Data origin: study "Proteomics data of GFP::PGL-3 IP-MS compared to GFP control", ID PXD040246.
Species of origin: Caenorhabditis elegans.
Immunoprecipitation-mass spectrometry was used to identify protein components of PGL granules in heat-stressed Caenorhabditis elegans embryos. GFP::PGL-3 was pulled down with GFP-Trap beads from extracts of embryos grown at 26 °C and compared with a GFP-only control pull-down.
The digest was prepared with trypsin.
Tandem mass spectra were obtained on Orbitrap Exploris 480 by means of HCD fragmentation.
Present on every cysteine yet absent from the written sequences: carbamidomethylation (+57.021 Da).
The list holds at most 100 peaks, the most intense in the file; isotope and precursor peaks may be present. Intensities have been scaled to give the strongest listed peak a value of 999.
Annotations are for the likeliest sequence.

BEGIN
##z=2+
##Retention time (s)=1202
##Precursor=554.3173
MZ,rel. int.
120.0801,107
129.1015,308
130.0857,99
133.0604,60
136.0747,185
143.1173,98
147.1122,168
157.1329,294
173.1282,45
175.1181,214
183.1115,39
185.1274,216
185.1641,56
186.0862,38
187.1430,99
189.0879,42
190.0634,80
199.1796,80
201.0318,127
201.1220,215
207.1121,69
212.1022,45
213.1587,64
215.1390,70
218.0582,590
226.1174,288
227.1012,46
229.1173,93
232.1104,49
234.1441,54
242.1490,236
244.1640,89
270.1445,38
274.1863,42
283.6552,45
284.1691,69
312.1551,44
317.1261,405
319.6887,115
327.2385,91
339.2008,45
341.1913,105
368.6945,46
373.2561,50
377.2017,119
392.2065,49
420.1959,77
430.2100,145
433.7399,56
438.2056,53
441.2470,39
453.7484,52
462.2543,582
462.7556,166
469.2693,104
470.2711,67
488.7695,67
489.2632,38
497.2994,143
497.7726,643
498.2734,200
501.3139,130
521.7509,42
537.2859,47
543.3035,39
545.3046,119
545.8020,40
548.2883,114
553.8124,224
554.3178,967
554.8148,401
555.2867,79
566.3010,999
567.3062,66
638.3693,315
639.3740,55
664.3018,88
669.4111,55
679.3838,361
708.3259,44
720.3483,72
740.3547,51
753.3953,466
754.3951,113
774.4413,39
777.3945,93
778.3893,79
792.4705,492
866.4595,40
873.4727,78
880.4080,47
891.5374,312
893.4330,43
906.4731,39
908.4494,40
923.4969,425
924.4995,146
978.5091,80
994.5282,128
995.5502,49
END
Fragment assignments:
| m/z | ion |
|---|---|
| 175.1181 | y1 +R |
| 274.1863 | y2 +V |
| 373.2561 | y3 +V |
| 501.3139 | y4 +Q |
| 638.3693 | y5 +H |
| 319.6887 | y5++ |
| 753.3953 | y6 +D |
| 377.2017 | y6++ |
| 433.7399 | y7++ +I |
| 923.4969 | y8 +G |
| 462.2543 | y8++ |
| 497.7726 | y9++ +A |
| 185.1274 | b2 +LA |
| 242.1490 | b3 +G |
| 906.4731 | y8-NH3 |
| 488.7695 | y9-H2O++ |
| 489.2632 | y9-NH3++ |
| 157.1329 | a2 |
| 545.3046 | parent-H2O++ |
| 554.3178 | parent++ |
| 462.7556 | y8++ iso1 |
| 498.2734 | y9++ iso1 |
| 545.8020 | parent-H2O++ iso1 |
| 554.8148 | parent++ iso1 |
| 639.3740 | y5 iso1 |
| 754.3951 | y6 iso1 |
| 924.4995 | y8 iso1 |
Suggested sequence: LAGIDHQVVR (prob. 0.99)
Elemental formula: C48H82N16O14
Calculated mass: 1106.6196 Da
Mass error: +0.4 ppm
Protein match: DNA mismatch repair protein (msh-6, Q9N3T8)
Measured neutral mass: 1106.620 Da
Order not fixed by the main ion series: none